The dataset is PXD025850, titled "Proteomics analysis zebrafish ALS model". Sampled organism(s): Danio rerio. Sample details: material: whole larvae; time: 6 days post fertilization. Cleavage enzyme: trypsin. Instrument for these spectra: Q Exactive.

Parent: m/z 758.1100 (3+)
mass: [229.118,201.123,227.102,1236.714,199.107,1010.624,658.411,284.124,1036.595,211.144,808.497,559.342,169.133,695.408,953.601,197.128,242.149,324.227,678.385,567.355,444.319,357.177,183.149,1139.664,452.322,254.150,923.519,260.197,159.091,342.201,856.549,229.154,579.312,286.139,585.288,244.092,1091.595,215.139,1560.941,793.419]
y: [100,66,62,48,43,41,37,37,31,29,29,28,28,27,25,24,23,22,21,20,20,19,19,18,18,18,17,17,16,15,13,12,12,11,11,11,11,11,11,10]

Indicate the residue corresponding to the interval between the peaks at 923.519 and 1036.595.
Gap: 113.076 | Match: leucine or isoleucine (L/I) | Residue mass: 113.084

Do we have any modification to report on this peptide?
None to report.

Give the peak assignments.
* 169.133 = internal PV-CO
* 183.149 = internal PL-CO
* 197.128 = internal PV
* 199.107 = internal PE-CO
* 201.123 = a_2
* 211.144 = internal PL
* 227.102 = internal PE
* 229.118 = b_2
* 242.149 = internal IQ
* 244.092 = internal QD
* 254.150 = internal GPV
* 260.197 = y_2
* 284.124 = internal PEG
* 286.139 = internal VDA
* 324.227 = internal PLL
* 342.201 = b_3
* 357.177 = internal IQD
* 444.319 = y_4
* 452.322 = internal KPLL
* 559.342 = y_5
* 579.312 = internal PEGPVV
* 585.288 = b_5
* 658.411 = y_6
* 856.549 = y_8
* 923.519 = b_8
* 953.601 = y_9
* 1010.624 = y_10
* 1036.595 = b_9
* 1139.664 = y_11
* 1236.714 = y_12

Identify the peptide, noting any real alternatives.
VEIQDKPLLPEGPVVVDALLK - 99%